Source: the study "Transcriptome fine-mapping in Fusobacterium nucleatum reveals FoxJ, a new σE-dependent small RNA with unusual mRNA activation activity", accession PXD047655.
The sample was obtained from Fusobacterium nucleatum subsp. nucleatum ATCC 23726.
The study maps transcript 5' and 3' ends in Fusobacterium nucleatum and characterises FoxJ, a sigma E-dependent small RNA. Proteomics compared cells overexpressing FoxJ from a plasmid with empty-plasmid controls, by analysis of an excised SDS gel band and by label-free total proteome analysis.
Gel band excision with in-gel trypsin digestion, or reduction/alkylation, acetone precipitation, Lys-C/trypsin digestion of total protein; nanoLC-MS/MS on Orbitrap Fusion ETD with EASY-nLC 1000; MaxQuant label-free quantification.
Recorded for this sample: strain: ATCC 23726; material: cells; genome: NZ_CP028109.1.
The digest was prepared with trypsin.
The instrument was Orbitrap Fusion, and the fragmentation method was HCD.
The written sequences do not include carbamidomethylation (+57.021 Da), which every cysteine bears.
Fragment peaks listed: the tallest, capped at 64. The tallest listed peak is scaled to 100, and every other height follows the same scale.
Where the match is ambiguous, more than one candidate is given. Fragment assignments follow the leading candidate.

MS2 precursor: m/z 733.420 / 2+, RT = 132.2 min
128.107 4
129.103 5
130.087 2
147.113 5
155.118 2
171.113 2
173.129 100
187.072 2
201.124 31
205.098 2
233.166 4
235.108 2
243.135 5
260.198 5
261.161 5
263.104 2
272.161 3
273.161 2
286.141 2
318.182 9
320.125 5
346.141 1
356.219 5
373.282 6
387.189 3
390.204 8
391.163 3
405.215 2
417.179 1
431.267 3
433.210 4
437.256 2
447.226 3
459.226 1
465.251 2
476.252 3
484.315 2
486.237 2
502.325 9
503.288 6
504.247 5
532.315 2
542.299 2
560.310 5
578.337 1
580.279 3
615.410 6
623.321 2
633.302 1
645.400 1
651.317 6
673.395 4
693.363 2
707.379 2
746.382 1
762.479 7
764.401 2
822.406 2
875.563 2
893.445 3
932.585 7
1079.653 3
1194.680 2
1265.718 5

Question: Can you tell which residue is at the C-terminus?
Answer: Lysine, written K.

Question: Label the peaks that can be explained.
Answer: 147.11 [y1], 260.20 [y2], 373.28 [y3], 502.33 [y4], 615.41 [y5], 762.48 [y6], 875.56 [y7], 932.59 [y8], 1079.65 [y9], 1194.68 [y10], 1265.72 [y11], 201.12 [b2], 272.16 [b3], 387.19 [b4], 129.10 [y1-H2O], 130.09 [y1-NH3], 484.32 [y4-H2O], 173.13 [a2], 171.11 [int VA], 187.07 [int AD], 205.10 [int FG], 233.17 [int LF-CO], 235.11 [int DF-CO], 243.14 [int IE], 261.16 [int LF], 263.10 [int DF], 286.14 [int VAD], 318.18 [int FGL], 320.13 [int DFG], 356.22 [int IEL], 390.20 [int FIE], 391.16 [int ADFG], 431.27 [int GLFI], 433.21 [int VADF], 465.25 [int FGLF], 503.29 [int LFIE]

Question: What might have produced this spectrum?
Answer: {"TVADFGLFIELIK": 0.99}